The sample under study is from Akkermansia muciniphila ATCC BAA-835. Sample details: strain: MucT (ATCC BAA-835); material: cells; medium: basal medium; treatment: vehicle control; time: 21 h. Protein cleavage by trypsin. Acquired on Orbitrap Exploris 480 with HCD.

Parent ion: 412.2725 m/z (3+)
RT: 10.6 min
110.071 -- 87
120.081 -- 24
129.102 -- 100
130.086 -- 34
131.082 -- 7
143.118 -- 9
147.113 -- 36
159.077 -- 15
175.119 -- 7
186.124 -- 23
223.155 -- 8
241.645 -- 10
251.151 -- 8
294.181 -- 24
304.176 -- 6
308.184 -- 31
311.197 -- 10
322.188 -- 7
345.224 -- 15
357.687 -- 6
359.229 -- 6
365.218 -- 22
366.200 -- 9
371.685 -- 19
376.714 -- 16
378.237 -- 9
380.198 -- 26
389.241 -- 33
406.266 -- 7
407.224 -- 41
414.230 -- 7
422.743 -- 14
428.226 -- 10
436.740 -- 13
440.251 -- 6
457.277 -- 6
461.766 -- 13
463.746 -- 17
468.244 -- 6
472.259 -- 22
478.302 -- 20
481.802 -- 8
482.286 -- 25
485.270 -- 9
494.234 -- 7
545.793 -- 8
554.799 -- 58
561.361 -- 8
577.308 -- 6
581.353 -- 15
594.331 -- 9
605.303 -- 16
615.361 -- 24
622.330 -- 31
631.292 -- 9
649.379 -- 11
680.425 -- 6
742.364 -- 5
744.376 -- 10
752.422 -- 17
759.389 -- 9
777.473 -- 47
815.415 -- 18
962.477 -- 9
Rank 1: ILREHLVKVK
Reliability: 0.90
Also possible: n/a
Modifications: none | Precursor mass error: +2.9 ppm | Bond coverage: 3 of 9 | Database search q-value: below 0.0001 | Protein: Alpha/beta hydrolase (Amuc_0194, B2UM89) | Location: 538-547 | Neutral mass: 1233.796 Da | Residues the ladder does not order: L2-H5, L6-V9
Peak annotations:
110.071 -- 87 imm(H)
120.081 -- 24 none
129.102 -- 100 y1-H2O
130.086 -- 34 y1-NH3
131.082 -- 7 none
143.118 -- 9 none
147.113 -- 36 y1
159.077 -- 15 none
175.119 -- 7 none
186.124 -- 23 none
223.155 -- 8 none
241.645 -- 10 none
251.151 -- 8 none
294.181 -- 24 none
304.176 -- 6 none
308.184 -- 31 none
311.197 -- 10 none
322.188 -- 7 none
345.224 -- 15 none
357.687 -- 6 none
359.229 -- 6 none
365.218 -- 22 none
366.200 -- 9 none
371.685 -- 19 none
376.714 -- 16 none
378.237 -- 9 none
380.198 -- 26 none
389.241 -- 33 none
406.266 -- 7 p-H2O^3+
407.224 -- 41 none
414.230 -- 7 none
422.743 -- 14 none
428.226 -- 10 none
436.740 -- 13 none
440.251 -- 6 none
457.277 -- 6 none
461.766 -- 13 none
463.746 -- 17 none
468.244 -- 6 none
472.259 -- 22 none
478.302 -- 20 none
481.802 -- 8 none
482.286 -- 25 none
485.270 -- 9 none
494.234 -- 7 none
545.793 -- 8 none
554.799 -- 58 none
561.361 -- 8 y9^2+
577.308 -- 6 none
581.353 -- 15 none
594.331 -- 9 none
605.303 -- 16 none
615.361 -- 24 none
622.330 -- 31 none
631.292 -- 9 none
649.379 -- 11 b5
680.425 -- 6 none
742.364 -- 5 none
744.376 -- 10 none
752.422 -- 17 none
759.389 -- 9 none
777.473 -- 47 none
815.415 -- 18 none
962.477 -- 9 none
Looks chimeric with: KGEGIHHIAFK [z=3] - b2 186.124, y2 294.181, y3 365.218, y4 478.302, b5 485.270, y5 615.361, b6 622.330, y6 752.422, b7 759.389